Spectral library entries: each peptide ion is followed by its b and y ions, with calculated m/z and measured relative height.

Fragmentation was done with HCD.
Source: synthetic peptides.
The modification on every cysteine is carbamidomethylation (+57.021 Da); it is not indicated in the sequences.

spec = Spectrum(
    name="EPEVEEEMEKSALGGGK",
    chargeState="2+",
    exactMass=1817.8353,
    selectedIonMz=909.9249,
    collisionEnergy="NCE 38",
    peak_list=[(147.113,22,"y1"),(204.134,27,"y2"),(227.103,43,"b2"),(261.156,31,"y3"),(318.177,100,"y4"),(356.145,19,"b3"),(431.261,51,"y5"),(455.214,13,"b4"),(502.298,33,"y6"),(589.330,74,"y7"),(618.300,4,"y12^2"),(717.425,36,"y8"),(846.468,26,"y9"),(977.508,36,"y10"),(1106.551,18,"y11"),(1235.594,22,"y12"),(1364.636,17,"y13")]
)

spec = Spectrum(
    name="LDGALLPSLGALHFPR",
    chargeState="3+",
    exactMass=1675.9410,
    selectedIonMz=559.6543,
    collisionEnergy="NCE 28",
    peak_list=[(229.118,20,"b2"),(272.172,5,"y2"),(286.140,9,"b3"),(357.177,16,"b4"),(419.240,5,"y3"),(470.261,16,"b5"),(499.283,4,"y9^2"),(547.809,100,"y10^2"),(556.299,9,"y4"),(604.351,42,"y11^2"),(660.893,19,"y12^2"),(696.411,3,"y13^2"),(724.922,17,"y14^2"),(740.420,5,"y6"),(782.436,16,"y15^2"),(797.442,7,"y7"),(1094.611,28,"y10")]
)

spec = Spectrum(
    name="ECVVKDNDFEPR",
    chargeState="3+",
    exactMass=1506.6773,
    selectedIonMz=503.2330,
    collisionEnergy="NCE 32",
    peak_list=[(136.589,1,"y2^2"),(175.119,9,"y1"),(272.172,100,"y2"),(274.645,2,"y4^2"),(290.081,9,"b2"),(366.173,1,"b6^2"),(389.149,2,"b3"),(401.214,20,"y3"),(480.708,1,"b8^2"),(488.217,1,"b4"),(510.741,54,"y8^2"),(548.283,35,"y4"),(554.242,1,"b9^2"),(560.275,29,"y9^2"),(609.809,15,"y10^2"),(663.310,10,"y5"),(689.825,4,"y11^2"),(777.353,11,"y6"),(892.380,28,"y7"),(960.409,1,"b8"),(1020.474,11,"y8"),(1119.543,2,"y9")]
)

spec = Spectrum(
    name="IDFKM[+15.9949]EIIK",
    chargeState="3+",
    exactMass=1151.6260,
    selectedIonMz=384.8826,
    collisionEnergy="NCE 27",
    peak_list=[(147.113,48,"y1"),(187.144,1,"y3^2"),(229.118,14,"b2"),(252.644,1,"b4^2"),(260.197,22,"y2"),(325.183,1,"y5^2"),(373.281,7,"y3"),(389.231,31,"y6^2"),(390.683,2,"b6^2"),(447.225,1,"b7^2"),(462.765,100,"y7^2"),(502.324,9,"y4"),(503.768,1,"b8^2"),(504.282,2,"b4"),(520.278,92,"y8^2"),(649.359,27,"y5"),(777.454,17,"y6"),(780.360,11,"b6"),(893.444,4,"b7"),(924.522,1,"y7")]
)

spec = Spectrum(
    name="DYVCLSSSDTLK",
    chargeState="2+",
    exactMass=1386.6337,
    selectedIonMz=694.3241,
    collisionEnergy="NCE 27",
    peak_list=[(147.113,3,"y1"),(260.197,3,"y2"),(279.098,81,"b2"),(361.245,5,"y3"),(378.166,23,"b3"),(476.271,3,"y4"),(505.745,14,"y9^2"),(538.197,8,"b4"),(555.279,12,"y10^2"),(563.304,7,"y5"),(650.336,20,"y6"),(651.281,3,"b5"),(737.368,73,"y7"),(850.452,52,"y8"),(1010.482,100,"y9"),(1109.551,24,"y10")]
)